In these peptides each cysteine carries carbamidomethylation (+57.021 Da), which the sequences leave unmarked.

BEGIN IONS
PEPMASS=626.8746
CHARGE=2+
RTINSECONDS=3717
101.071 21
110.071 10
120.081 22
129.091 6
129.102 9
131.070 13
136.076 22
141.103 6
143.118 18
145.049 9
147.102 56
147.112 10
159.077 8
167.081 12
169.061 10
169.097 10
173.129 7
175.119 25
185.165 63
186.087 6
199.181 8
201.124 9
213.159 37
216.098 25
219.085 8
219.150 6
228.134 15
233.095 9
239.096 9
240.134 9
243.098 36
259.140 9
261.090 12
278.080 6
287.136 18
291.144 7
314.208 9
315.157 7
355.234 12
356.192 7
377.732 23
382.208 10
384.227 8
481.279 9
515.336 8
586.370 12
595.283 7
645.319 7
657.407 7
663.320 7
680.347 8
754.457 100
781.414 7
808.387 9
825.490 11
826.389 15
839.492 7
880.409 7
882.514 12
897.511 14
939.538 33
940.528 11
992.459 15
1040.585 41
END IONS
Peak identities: 175.119: y1+, 515.336: y5+, 586.370: y6+, 657.407: y7+, 754.457: y8+, 377.732: y8++, 825.490: y9+, 882.514: y10+, 939.538: y11+, 1040.585: y12+, 213.159: b2+, 314.208: b3+, 481.279: b6-H2O+, 185.165: a2+, 186.087: GGA internal, 216.098: TGG internal, 240.134: APA internal, 287.136: TGGA internal, 382.208: PAAAA internal
Possible identities: {"VLTGGAPAAAAVVR": "99%"}
Modified residues: none; Elemental formula: C55H97N17O16; Explained intensity: 46%; Backbone bonds with an ion: 9 of 13; Cleavage: one end was not made by the enzyme; Order not fixed by the main ion series: V1-L2, A10-V13

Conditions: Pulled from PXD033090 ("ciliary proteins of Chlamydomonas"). This sample is of Chlamydomonas reinhardtii origin. The sample: strain: 21gr (CC-1690, mt+); genotype: wild type; material: cilia. Protein cleavage by trypsin. The spectra come from Q Exactive HF, and fragmentation was by HCD.